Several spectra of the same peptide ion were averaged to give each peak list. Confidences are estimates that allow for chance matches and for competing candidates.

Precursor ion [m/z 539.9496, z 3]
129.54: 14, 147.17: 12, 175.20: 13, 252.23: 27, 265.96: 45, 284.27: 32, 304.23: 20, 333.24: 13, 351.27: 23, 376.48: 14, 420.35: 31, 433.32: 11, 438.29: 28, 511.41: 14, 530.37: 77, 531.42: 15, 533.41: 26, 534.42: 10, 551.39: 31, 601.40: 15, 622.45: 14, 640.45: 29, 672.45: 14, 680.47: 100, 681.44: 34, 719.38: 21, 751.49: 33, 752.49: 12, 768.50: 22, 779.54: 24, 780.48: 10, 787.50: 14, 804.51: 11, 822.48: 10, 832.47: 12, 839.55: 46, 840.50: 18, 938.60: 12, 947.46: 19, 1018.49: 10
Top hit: HNVSIEVAQENIHK
Match probability: 99%
Modified residues: none | Monoisotopic mass: 1616.8271 Da | Share of listed intensity explained: 59% | Cleavages seen: 11 of 13
Matched peaks:
- 147.17: y1+
- 252.23: b2+
- 284.27: y2+
- 333.24: b3-H2O+
- 351.27: b3+
- 420.35: y7++
- 438.29: b4+
- 511.41: y4+
- 533.41: b5-H2O+
- 551.39: b5+
- 622.45: y5-H2O+
- 640.45: y5+
- 680.47: b6+
- 681.44: b6+ isotope
- 768.50: y6+
- 779.54: b7+
- 780.48: b7+ isotope
- 822.48: y7-NH3+
- 839.55: y7+
- 840.50: y7+ isotope
- 938.60: y8+

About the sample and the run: Sample from Zea mays. Frag. method: HCD. Expect fragment mass errors of up to 0.5 m/z.